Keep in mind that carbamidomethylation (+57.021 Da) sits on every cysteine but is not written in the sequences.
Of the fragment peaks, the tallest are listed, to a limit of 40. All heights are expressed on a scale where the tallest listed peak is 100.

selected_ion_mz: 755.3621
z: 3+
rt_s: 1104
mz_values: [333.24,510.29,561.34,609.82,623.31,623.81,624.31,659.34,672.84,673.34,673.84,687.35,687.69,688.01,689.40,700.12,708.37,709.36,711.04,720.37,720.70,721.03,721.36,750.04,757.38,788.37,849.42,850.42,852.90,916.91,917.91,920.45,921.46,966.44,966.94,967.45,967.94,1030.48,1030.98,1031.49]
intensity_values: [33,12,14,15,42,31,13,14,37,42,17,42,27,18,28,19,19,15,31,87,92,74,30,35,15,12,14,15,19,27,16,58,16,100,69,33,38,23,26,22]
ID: KWKSDEVDEQVACQEVKVS
Match confidence: good, 90%
Mods: only the fixed ones
Elemental formula: C96H154N26O35S
Bonds covered: 9 of 18
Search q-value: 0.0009
Source protein: A-kinase anchor protein 12 (AKAP12, Q02952)
Precursor neutral mass: 2263.064 Da
Cleavage: one end was not made by the enzyme
Order taken from the database: K1-Q10
Annotation: b16++ 966.44, b18+++ 720.70, y8 920.45, b10++ 623.31, b17+++ or y12-H2O++ 687.35, b11++ 672.84, y3 333.24, y6 689.40, b15++ 916.91, b17++ 1030.98, b12++ 708.37, y8 iso1 921.46, b6-NH3 757.38, y5 561.34, y7 849.42, y9++ 510.29, b13++ 788.37

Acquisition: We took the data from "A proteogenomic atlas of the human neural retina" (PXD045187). Species sampled: Homo sapiens. Proteogenomic atlas of the healthy human neural retina, combining long-read RNA sequencing, whole-genome sequencing and shotgun proteomics to find novel transcript and protein isoforms. Neural retina from three donors without visual impairment was digested with several proteases to maximise coverage and searched against a custom database of predicted novel open reading frames. Experimental condition: material: neural retina; clinical group: healthy (no visual impairment). The digest was prepared with chymotrypsin. Acquired on timsTOF Pro 2. Expect fragment mass errors of up to 0.5 m/z.